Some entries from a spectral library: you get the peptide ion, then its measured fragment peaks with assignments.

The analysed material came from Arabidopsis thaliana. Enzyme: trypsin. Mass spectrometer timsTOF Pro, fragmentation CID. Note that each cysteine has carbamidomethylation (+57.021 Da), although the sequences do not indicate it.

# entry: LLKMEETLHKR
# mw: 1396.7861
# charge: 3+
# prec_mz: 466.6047
242.189; 5 | 243.196; 6 | 261.099; 14 | 261.107; 7 | 265.185; 5 |
303.219; 8 y(2) | 342.121; 8 | 346.209; 10 | 360.168; 6 | 366.182; 6 |
379.252; 5 internal LHK | 383.220; 7 | 390.129; 10 | 391.221; 8 y(9)^3 | 401.225; 5 |
401.680; 5 | 417.202; 6 | 424.229; 6 | 429.580; 11 | 440.281; 58 y(3) |
447.754; 12 y(7)-H2O^2 | 455.261; 9 | 485.251; 9 | 488.326; 5 | 501.190; 7 |
513.278; 18 y(8)-H2O^2 | 516.263; 11 | 553.368; 18 y(4) | 568.313; 6 | 574.371; 5 |
577.810; 14 y(9)-NH3^2 | 577.833; 7 | 586.815; 15 | 589.364; 9 | 591.808; 7 |
611.827; 8 | 615.374; 5 b(5) | 625.092; 5 | 627.785; 6 | 634.351; 23 y(10)-NH3^2 |
639.399; 8 | 643.367; 7 | 643.427; 7 | 654.417; 34 y(5) | 665.814; 12 |
704.382; 11 | 713.335; 6 | 733.364; 6 | 733.442; 9 | 766.207; 9 |
783.464; 14 y(6) | 783.496; 5 | 784.453; 6 | 784.488; 13 | 869.437; 8 |
871.436; 9 | 896.472; 6 | 912.501; 62 y(7) | 999.608; 7 | 1043.541; 100 y(8) |
1043.545; 36 | 1171.649; 83 y(9) | 1285.747; 22 | 1397.803; 48
Confidence: near certain

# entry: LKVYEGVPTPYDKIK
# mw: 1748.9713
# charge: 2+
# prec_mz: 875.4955
270.181; 1 | 341.242; 2 | 343.206; 1 | 367.165; 1 | 382.148; 1 |
398.286; 1 | 419.239; 1 | 477.210; 1 | 504.322; 1 b(4) | 538.285; 1 |
567.813; 2 | 574.256; 1 | 626.393; 2 | 633.368; 3 b(5) | 676.376; 2 |
704.380; 1 | 754.914; 3 y(13)^2 | 755.401; 3 | 760.443; 1 | 761.460; 3 |
763.441; 5 y(6) | 763.522; 2 | 789.469; 7 b(7) | 801.427; 1 | 808.432; 1 |
818.959; 2 y(14)^2 | 867.026; 2 | 886.533; 1 | 942.520; 1 | 944.643; 1 |
948.510; 1 | 953.420; 2 | 961.551; 9 y(8) | 1006.517; 1 | 1100.554; 1 |
1117.647; 2 y(10) | 1247.691; 2 b(11) | 1409.751; 1 y(12) | 1439.838; 8 | 1603.885; 4 b(14) |
1732.013; 4 | 1749.997; 100 prec
Confidence: near certain

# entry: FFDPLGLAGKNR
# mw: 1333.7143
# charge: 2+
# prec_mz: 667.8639
267.256; 4 | 268.179; 2 | 295.151; 6 b(2) | 296.196; 2 | 353.278; 5 |
355.240; 3 internal LGLA | 358.229; 4 | 383.202; 2 internal DPLG | 389.165; 3 | 389.216; 3 |
393.175; 2 | 474.287; 4 y(4) | 478.242; 3 | 486.235; 3 | 486.716; 4 |
508.265; 4 | 509.201; 2 | 512.314; 3 | 516.816; 4 | 520.807; 17 y(10)^2 |
537.754; 3 | 539.790; 2 | 545.320; 4 y(5) | 545.326; 11 | 568.748; 4 |
568.855; 4 | 575.738; 3 | 576.867; 3 | 592.333; 6 | 594.343; 2 y(11)^2 |
596.700; 2 | 611.792; 4 | 615.354; 2 | 637.432; 2 | 639.359; 4 |
658.420; 7 y(6) | 659.360; 3 prec-NH3^2 | 677.342; 4 b(6) | 684.466; 3 | 693.404; 6 |
698.404; 2 y(7)-NH3 | 715.426; 33 y(7) | 715.448; 17 | 717.442; 7 | 769.531; 3 |
790.428; 11 b(7) | 811.484; 4 y(8)-NH3 | 813.505; 3 | 828.519; 14 y(8) | 829.563; 5 |
862.500; 4 | 925.561; 15 y(9) | 925.573; 100 | 926.525; 3 | 960.517; 2 |
967.468; 3 | 995.132; 6 | 1023.597; 2 | 1040.606; 31 y(10) | 1040.647; 3 |
1041.585; 5 | 1048.607; 3 | 1208.767; 4 | 1335.739; 23
Confidence: near certain

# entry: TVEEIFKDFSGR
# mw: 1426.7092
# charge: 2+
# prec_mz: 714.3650
227.174; 2 | 249.132; 1 | 259.067; 2 | 261.158; 2 | 326.185; 1 |
330.165; 3 b(3) | 330.174; 2 | 330.189; 2 | 344.193; 1 | 441.202; 2 b(4)-H2O |
459.219; 10 b(4) | 459.240; 1 | 466.246; 2 y(4) | 471.259; 2 | 486.271; 2 |
501.336; 1 | 539.775; 1 | 540.281; 2 | 540.789; 3 y(9)-H2O^2 | 549.785; 2 y(9)^2 |
550.798; 1 | 581.280; 7 y(5) | 582.246; 2 | 582.274; 4 | 589.349; 1 |
597.298; 2 | 614.315; 11 y(10)^2 | 614.798; 2 | 624.492; 2 | 627.370; 2 |
645.377; 6 | 646.366; 1 | 647.367; 2 | 663.852; 1 y(11)^2 | 664.847; 1 |
666.770; 2 | 668.835; 1 | 682.340; 2 | 684.461; 2 | 692.365; 2 |
701.385; 1 | 709.352; 2 y(6) | 709.378; 11 | 758.458; 2 | 794.112; 2 |
815.409; 2 | 856.448; 20 y(7) | 856.483; 4 | 858.417; 1 | 887.507; 2 |
908.506; 1 | 911.492; 2 | 930.561; 2 | 956.507; 1 | 962.488; 2 b(8) |
969.529; 6 y(8) | 987.553; 2 | 987.578; 2 | 1098.565; 7 y(9) | 1144.583; 2 |
1156.602; 2 | 1227.622; 7 y(10) | 1409.721; 7 | 1427.735; 100 prec
Confidence: near certain